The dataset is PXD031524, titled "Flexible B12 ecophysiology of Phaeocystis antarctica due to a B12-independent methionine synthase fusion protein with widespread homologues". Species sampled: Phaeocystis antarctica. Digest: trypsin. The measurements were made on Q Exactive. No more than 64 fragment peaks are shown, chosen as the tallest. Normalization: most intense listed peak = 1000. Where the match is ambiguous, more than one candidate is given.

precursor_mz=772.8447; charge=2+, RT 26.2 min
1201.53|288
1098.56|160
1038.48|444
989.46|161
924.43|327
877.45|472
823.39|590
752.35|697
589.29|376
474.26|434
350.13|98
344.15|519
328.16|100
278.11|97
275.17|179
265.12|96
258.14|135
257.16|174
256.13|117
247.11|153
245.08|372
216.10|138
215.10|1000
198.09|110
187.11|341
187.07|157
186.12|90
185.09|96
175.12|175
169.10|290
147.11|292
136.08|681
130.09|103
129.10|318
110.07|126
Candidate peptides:
- VDEYNTAYDAQQK (very high)
Modifications: none; Backbone bonds with an ion: 10 of 12; From protein: ABC transporter domain-containing protein (PANT1444_LOCUS11030, A0A7S0ENA9); Species: Phaeocystis antarctica; Neutral mass: 1543.675 Da
Peaks accounted for: 147.11 y1, 275.17 y2, 474.26 y4, 589.29 y5, 752.35 y6, 823.39 y7, 924.43 y8, 1038.48 y9, 1201.53 y10, 215.10 b2, 344.15 b3, 129.10 y1-H2O, 130.09 y1-NH3, 257.16 y2-H2O, 258.14 y2-NH3, 187.11 a2, 187.07 internal-DA, 198.09 internal-NT-H2O, 216.10 internal-NT, 245.08 internal-DE, 278.11 internal-YN, 328.16 internal-AQQ, 350.13 internal-AYD, 136.08 imm. Y